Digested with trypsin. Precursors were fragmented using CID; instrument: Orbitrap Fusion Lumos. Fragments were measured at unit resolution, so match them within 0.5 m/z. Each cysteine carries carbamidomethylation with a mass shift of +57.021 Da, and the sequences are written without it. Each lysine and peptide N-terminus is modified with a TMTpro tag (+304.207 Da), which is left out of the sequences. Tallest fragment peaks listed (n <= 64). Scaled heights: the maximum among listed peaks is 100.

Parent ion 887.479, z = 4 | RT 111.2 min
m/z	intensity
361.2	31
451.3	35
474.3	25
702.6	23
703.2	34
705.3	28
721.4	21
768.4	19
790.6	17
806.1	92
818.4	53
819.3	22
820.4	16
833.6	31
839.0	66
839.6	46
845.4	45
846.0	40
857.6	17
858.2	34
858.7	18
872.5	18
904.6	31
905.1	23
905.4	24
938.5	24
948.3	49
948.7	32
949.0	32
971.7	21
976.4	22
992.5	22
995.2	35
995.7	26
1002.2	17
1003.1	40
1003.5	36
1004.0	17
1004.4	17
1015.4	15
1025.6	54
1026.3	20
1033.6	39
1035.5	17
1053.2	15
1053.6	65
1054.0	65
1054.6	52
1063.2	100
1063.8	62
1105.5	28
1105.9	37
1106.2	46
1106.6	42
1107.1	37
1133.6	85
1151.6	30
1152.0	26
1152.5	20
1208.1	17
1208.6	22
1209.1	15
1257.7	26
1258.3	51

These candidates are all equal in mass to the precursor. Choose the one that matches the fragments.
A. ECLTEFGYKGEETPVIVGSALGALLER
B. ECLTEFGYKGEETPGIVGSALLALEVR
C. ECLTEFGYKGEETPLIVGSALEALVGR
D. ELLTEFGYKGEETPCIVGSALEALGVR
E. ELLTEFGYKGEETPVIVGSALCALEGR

E - ELLTEFGYKGEETPVIVGSALCALEGR. Matches (b and y ions) = 1 for A, 2 for B, 1 for C, 7 for D and 14 for E.

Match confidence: near certain
Assignments: 361.2 -> y3, 474.3 -> y4, 705.3 -> y6, 721.4 -> y14^2, 818.4 -> y7, 819.3 -> y7 iso1, 845.4 -> b9^2, 872.5 -> b5-18 or y8-17, 938.5 -> b11^2, 976.4 -> y9, 1003.1 -> b12^2, 1015.4 -> y10-18, 1033.6 -> y10, 1054.0 -> b13^2, 1151.6 -> b15^2, 1208.6 -> b16^2, 1257.7 -> b8 or b17^2